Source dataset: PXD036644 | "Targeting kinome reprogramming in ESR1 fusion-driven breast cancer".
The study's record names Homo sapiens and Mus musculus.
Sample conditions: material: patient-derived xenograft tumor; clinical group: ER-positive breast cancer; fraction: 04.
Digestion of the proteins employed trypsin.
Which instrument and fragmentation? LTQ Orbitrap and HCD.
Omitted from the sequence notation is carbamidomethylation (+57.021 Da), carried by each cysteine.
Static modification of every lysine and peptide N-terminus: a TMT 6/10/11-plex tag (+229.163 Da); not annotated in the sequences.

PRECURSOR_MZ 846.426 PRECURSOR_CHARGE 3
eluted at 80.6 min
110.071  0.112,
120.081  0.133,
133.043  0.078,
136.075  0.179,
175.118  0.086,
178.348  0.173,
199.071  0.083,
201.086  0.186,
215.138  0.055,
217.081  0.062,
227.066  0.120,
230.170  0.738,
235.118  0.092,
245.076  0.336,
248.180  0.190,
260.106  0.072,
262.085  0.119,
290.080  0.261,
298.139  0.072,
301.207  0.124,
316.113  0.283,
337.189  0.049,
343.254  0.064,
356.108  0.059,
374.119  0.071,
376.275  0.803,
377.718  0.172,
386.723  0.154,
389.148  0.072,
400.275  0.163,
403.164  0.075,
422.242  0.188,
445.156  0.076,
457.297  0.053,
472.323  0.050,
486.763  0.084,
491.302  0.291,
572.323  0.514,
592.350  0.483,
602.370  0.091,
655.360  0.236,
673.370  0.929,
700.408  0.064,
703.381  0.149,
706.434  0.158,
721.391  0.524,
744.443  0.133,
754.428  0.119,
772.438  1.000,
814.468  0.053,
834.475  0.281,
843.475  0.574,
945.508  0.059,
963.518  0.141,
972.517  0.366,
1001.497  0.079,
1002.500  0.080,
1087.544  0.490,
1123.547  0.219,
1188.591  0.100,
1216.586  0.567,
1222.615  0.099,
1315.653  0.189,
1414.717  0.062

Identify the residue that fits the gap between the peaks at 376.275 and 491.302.
Measured gap 115.027 versus residue mass 115.027: a match to aspartate (D).

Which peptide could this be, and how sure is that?
AVGDTVAEDEVVCEIETDK (99%)

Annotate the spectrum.
133.043 → imm. C(cam)
199.071 → int. DT-H2O
201.086 → int. AE
217.081 → int. DT
227.066 → int. ED-H2O
230.170 → intact tag
245.076 → int. ED
260.106 → int. VC
262.085 → int. CE-CO
290.080 → int. CE
301.207 → b1
316.113 → int. AED
356.108 → int. EDE-H2O
374.119 → int. EDE
376.275 → y1
389.148 → int. VCE
400.275 → b2
403.164 → int. CEI
445.156 → int. AEDE
457.297 → b3
491.302 → y2
572.323 → b4
592.350 → y3
655.360 → b5-H2O
673.370 → b5
703.381 → y4-H2O
721.391 → y4
744.443 → a6
754.428 → b6-H2O
772.438 → b6
834.475 → y5
843.475 → b7
945.508 → y6-H2O
963.518 → y6
972.517 → b8
1087.544 → b9
1123.547 → y7
1188.591 → a10
1216.586 → b10
1222.615 → y8
1315.653 → b11
1414.717 → b12

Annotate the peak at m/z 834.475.
The m/z 834.475 peak is y5, meaning the last 5 residues (IETDK), charge 1+.